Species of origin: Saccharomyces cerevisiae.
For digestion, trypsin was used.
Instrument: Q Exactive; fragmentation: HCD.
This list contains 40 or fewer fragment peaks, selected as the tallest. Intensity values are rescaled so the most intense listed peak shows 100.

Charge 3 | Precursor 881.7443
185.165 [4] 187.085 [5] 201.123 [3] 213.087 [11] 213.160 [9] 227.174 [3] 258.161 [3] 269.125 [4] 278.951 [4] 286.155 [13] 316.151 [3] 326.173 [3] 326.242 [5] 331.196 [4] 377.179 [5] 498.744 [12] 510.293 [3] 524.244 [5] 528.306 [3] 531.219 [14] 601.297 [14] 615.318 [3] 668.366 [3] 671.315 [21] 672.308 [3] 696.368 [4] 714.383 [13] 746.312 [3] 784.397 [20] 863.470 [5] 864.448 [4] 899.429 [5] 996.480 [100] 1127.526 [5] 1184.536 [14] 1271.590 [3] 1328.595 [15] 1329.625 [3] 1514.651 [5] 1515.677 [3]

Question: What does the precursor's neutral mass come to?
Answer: Result 2642.211 Da; calc: (m/z − 1.00728) × 3.

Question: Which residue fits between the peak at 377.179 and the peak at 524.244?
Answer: That is a gap of 147.065, so it matches phenylalanine (F) (residue mass 147.068).

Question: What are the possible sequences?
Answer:
* VWSLDIPNGFDAGSGMPDIFFSDR (prob. 0.99)

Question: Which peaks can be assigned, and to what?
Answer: [(201.123, "int SL"), (213.087, "int PD"), (258.161, "a2"), (269.125, "int PNG"), (286.155, "b2"), (316.151, "int SLD"), (326.173, "int DIP"), (377.179, "y3"), (498.744, "y8++"), (524.244, "y4"), (531.219, "int PNGFD"), (601.297, "b5"), (671.315, "y5"), (696.368, "b6-H2O"), (714.383, "b6"), (784.397, "y6"), (899.429, "y7"), (996.480, "y8"), (1127.526, "y9"), (1184.536, "y10"), (1271.590, "y11"), (1328.595, "y12"), (1514.651, "y14")]